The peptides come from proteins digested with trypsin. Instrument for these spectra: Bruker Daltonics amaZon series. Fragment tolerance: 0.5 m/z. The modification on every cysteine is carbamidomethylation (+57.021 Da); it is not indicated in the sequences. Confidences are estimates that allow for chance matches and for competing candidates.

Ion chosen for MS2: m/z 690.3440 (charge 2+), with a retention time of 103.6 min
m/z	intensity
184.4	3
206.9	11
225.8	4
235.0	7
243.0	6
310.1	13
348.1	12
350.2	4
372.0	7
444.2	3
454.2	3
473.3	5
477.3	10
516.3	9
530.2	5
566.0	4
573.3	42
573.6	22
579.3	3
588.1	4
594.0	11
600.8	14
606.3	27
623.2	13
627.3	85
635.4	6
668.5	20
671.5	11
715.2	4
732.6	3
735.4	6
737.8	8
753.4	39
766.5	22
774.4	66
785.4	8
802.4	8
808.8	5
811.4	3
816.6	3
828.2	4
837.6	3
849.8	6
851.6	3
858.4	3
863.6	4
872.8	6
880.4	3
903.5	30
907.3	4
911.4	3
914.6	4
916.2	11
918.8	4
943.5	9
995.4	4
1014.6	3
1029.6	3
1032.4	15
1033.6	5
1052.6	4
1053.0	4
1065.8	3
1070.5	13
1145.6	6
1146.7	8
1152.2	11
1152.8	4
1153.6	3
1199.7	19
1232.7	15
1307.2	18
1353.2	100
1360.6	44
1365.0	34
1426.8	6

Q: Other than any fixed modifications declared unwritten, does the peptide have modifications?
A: No, nothing to report.

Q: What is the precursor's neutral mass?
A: Result 1378.673 Da; calc: (m/z − 1.00728) × 2.

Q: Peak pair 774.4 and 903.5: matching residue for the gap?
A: Difference 129.1, in line with glutamate (E) (residue mass 129.0).

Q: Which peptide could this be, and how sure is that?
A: AYLEEFPGYYK
Est. probability: 99%

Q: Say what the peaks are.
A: 310.1 = y2; 473.3 = y3; 530.2 = y4; 627.3 = y5; 774.4 = y6; 903.5 = y7; 1032.4 = y8; 1145.6 = y9; 573.3 = y9^2; 235.0 = b2; 348.1 = b3; 477.3 = b4; 606.3 = b5; 753.4 = b6; 907.3 = b8; 1070.5 = b9; 735.4 = b6-H2O; 1052.6 = b9-H2O; 1033.6 = y8 M+1

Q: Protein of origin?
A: Propionate-CoA ligase (prpE2, A0A975BU89), residues 467 to 477; it is shared, with other genes numbering 1.

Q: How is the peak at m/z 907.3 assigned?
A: The signal at m/z 907.3 corresponds to b8, namely the first 8 residues (AYLEEFPG), charge 1+.

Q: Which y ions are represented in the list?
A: y2, y3, y4, y5, y6, y7, y8 and y9.

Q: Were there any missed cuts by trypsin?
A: No missed cleavages.